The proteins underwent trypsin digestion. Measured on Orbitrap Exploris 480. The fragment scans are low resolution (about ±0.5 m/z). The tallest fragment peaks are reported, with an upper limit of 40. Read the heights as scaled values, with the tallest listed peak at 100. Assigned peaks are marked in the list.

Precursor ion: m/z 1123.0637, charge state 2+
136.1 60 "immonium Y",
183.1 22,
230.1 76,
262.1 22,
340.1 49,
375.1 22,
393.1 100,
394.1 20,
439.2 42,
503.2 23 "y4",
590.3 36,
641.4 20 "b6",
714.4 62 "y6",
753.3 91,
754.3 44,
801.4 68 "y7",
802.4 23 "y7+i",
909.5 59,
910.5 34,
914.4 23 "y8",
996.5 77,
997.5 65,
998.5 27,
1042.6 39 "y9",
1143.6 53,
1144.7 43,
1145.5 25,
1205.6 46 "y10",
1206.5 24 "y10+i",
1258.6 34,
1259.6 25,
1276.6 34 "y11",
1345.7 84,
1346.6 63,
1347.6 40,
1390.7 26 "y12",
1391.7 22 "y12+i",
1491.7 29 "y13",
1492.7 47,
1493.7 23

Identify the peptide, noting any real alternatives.
AMPIEVLTNAYQISPNEAQR
Estimated confidence: confident, 99%
Other candidates: -